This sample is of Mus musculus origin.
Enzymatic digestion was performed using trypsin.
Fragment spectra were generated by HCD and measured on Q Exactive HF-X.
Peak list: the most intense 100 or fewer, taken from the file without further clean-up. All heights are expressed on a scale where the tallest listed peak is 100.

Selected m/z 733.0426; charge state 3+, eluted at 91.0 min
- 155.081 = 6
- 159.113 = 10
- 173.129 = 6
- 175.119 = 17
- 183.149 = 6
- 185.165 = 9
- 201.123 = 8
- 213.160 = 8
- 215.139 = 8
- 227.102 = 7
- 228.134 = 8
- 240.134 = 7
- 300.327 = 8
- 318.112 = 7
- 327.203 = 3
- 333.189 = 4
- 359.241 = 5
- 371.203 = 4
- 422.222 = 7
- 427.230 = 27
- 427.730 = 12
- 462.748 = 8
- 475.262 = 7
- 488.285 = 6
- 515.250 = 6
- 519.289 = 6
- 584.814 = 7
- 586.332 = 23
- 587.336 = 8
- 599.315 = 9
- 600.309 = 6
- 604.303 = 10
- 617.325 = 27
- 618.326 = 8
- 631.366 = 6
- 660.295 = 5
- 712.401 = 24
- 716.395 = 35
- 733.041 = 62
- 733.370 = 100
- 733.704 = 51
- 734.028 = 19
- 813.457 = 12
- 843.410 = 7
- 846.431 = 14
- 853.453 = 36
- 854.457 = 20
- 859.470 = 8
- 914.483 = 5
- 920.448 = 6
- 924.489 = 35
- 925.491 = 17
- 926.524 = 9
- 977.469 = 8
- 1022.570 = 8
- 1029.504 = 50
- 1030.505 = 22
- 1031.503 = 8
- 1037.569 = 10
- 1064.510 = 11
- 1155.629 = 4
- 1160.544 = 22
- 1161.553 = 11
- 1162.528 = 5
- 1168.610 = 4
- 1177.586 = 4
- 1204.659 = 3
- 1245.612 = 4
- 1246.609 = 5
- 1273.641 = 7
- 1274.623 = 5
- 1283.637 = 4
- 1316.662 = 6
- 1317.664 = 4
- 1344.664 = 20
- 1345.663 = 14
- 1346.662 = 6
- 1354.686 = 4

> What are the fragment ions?
175.119 -> y1 +R; 359.241 -> y3 +LA; 488.285 -> y4 +E; 617.325 -> y5 +E; 716.395 -> y6 +V; 853.453 -> y7 +H; 427.230 -> y7^2; 924.489 -> y8 +A; 462.748 -> y8^2; 1037.569 -> y9 +L; 519.289 -> y9^2; 1168.610 -> y10 +M; 584.814 -> y10^2; 1283.637 -> y11 +D; 1354.686 -> y12 +A; 599.315 -> b5; 712.401 -> b6 +L; 422.222 -> b7^2 +M; 914.483 -> b8 +A; 1029.504 -> b9 +D; 515.250 -> b9^2; 1160.544 -> b10 +M; 1273.641 -> b11 +L; 1344.664 -> b12 +A; 600.309 -> y5-17; 846.431 -> b15-18^2; 1316.662 -> a12; 733.041 -> p^3; 318.112 -> internal MAD; 427.730 -> y7^2 M+1; 618.326 -> y5 M+1; 733.370 -> p^3 M+1; 733.704 -> p^3 M+2; 854.457 -> y7 M+1; 925.491 -> y8 M+1; 1030.505 -> b9 M+1; 1031.503 -> b9 M+2; 1161.553 -> b10 M+1; 1317.664 -> a12 M+1; 1345.663 -> b12 M+1; 1346.662 -> b12 M+2

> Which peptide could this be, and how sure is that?
RLEEALMADMLAHVEELAR
ID confidence: 99%